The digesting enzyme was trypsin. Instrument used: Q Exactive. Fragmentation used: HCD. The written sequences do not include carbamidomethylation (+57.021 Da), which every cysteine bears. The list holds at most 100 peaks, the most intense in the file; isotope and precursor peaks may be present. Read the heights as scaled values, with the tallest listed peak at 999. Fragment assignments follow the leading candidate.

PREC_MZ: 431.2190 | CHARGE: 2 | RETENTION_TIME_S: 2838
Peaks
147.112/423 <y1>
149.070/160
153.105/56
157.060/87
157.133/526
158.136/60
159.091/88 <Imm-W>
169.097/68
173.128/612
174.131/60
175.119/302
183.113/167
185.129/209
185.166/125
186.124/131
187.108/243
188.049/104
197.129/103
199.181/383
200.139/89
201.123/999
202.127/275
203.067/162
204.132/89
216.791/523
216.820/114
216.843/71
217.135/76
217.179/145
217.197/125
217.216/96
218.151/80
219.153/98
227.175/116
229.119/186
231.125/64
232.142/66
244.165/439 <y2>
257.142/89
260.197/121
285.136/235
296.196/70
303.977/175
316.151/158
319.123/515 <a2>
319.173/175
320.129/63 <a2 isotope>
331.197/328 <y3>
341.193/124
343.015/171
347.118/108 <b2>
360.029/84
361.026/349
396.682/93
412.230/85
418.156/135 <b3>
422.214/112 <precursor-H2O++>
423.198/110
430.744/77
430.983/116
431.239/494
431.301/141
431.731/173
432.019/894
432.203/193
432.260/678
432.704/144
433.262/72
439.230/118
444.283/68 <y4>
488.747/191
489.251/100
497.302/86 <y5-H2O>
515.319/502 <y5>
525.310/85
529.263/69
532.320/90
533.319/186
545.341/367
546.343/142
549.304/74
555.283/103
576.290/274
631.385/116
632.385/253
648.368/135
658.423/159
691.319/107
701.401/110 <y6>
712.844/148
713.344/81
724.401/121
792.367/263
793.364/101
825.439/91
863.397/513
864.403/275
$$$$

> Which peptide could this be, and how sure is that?
CWALSPK
Confidence in the match: firm, 99%

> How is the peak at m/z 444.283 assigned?
Assignment for m/z 444.283: y4, i.e. the last 4 residues (LSPK), charge 1+.

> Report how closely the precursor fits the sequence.
The theoretical m/z is 431.2180, which gives an error of +2.3 ppm.

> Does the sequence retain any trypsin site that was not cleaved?
No.